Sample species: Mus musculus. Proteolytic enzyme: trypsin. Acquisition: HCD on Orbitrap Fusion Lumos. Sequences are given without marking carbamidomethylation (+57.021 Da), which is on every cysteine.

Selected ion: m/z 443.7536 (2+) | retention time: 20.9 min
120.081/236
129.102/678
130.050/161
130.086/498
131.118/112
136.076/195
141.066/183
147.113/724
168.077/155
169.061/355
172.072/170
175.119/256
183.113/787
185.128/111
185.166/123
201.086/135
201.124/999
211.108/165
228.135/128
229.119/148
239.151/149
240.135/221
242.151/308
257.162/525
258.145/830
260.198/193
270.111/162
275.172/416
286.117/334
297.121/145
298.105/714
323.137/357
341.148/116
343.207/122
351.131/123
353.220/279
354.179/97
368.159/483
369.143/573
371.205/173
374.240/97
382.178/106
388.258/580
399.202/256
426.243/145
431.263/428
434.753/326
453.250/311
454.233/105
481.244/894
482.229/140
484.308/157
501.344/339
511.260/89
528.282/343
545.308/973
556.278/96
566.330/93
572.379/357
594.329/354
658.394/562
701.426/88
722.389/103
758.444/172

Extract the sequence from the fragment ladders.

A neutral mass of 885.493 Da follows from the precursor at m/z 443.7536 with charge 2+.

The y series is read from the C-terminus and starts from water plus a proton (19.018):
y1 147.113: +128.095 = K
y2 275.172: +128.059 = Q
y3 388.258: +113.086 = L/I
y4 501.344: +113.086 = L/I
y5 572.379: +71.035 = A
y6 701.426: +129.047 = E
y7 758.444: +57.018 = G
Subtract the last y ion from the whole peptide (MH+): 128.06 = Q

The matched peptide reads QGEALLQK and has a calculated mass of 885.492 Da. The masses do not tell L from I, so that choice is not read from the ladders.

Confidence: 0.99
Labelled peaks:
| m/z | ion |
|---|---|
| 129.102 | y1-H2O |
| 130.086 | y1-NH3 |
| 147.113 | y1 |
| 168.077 | b2-H2O |
| 169.061 | b2-NH3 |
| 185.128 | internal AL |
| 201.086 | internal EA |
| 242.151 | internal LQ |
| 257.162 | y2-H2O |
| 258.145 | y2-NH3 |
| 275.172 | y2 |
| 297.121 | b3-H2O |
| 298.105 | b3-NH3 |
| 368.159 | b4-H2O |
| 369.143 | b4-NH3 |
| 388.258 | y3 |
| 434.753 | precursor-H2O^2 |
| 481.244 | b5-H2O |
| 482.229 | b5-NH3 |
| 484.308 | y4-NH3 |
| 501.344 | y4 |
| 572.379 | y5 |
| 594.329 | b6-H2O |
| 701.426 | y6 |
| 722.389 | b7-H2O |
| 758.444 | y7 |